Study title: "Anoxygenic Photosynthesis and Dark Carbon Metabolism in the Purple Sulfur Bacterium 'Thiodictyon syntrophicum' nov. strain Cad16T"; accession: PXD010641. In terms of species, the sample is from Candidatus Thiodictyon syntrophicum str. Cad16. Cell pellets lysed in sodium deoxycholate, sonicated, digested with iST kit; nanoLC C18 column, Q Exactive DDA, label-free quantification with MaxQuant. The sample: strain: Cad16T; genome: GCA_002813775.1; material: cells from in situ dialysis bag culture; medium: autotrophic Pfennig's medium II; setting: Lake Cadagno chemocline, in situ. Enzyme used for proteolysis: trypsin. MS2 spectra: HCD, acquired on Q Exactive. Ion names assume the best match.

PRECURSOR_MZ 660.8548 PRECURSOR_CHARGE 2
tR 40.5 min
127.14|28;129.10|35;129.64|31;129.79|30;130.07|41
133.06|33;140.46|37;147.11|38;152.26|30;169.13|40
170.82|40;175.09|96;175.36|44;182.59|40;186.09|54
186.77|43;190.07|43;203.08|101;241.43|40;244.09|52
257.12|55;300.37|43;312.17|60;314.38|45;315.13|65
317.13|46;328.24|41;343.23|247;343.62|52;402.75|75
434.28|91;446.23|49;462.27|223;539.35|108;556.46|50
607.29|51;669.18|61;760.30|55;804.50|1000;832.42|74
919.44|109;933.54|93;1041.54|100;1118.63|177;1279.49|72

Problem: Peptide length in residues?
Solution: Its length is 14 residues.

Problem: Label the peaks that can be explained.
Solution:
y(1)-H2O: 129.10
y(1): 147.11
a(2): 175.09
internal AGG: 186.09
b(2): 203.08
internal AGGA: 257.12
internal GGAE: 315.13
b(4): 317.13
y(3): 343.23
y(8)^2: 402.75
internal PPAPV: 462.27
y(5): 539.35
y(8): 804.50
y(9): 933.54

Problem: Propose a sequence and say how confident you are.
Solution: {"MAGGAEPPAPVPVK": 0.99}